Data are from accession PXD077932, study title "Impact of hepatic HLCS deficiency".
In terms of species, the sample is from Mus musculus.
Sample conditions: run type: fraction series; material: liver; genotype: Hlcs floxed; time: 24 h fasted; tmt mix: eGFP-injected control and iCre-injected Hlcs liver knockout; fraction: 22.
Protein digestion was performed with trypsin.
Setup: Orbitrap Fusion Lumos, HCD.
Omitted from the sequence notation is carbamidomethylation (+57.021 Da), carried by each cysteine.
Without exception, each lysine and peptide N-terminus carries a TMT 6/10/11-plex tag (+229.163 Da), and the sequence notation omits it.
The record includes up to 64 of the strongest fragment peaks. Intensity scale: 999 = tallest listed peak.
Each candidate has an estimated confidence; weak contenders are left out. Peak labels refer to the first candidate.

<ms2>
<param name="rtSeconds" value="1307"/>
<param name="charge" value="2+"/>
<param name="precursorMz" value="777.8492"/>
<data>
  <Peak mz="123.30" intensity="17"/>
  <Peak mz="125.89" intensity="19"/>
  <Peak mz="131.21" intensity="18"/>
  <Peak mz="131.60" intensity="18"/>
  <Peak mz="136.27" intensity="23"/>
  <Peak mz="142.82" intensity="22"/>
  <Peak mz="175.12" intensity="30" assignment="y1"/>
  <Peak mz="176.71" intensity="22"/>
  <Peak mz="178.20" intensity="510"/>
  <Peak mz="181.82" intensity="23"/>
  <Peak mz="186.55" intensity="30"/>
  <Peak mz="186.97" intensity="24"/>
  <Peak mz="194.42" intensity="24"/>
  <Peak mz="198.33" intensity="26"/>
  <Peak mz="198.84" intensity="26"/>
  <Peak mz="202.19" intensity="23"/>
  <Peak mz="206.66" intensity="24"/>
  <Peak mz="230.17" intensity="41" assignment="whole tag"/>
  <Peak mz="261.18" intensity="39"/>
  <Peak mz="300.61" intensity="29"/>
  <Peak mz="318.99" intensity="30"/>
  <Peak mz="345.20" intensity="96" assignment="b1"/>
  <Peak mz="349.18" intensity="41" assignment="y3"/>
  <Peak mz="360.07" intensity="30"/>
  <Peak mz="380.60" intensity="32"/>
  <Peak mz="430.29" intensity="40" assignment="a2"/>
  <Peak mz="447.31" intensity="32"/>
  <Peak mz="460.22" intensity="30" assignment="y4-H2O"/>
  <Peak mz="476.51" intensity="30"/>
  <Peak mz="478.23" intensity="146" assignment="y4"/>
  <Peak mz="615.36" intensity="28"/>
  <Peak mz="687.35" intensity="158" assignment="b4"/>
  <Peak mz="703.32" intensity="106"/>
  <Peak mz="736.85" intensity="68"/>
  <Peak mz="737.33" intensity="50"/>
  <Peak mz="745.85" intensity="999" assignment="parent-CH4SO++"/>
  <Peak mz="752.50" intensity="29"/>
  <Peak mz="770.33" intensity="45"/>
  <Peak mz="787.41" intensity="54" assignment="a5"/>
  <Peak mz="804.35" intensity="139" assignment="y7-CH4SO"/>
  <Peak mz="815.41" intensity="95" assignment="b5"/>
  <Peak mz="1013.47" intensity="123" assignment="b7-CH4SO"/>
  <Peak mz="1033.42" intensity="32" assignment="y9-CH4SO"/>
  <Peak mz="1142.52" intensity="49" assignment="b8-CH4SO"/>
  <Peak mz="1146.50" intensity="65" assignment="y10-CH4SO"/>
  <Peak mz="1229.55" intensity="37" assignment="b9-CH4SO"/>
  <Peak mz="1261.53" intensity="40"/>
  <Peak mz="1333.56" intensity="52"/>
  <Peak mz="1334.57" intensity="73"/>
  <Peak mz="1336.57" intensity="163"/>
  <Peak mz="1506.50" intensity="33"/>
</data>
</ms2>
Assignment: DINDQM[Oxidation]DESSR
Assignment confidence: very strong
Molecular formula: C57[13C]4H100N17[15N]O27S
Precursor error: +0.5 ppm
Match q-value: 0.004
Order not shown by the fragments: I2-D4, M6-D7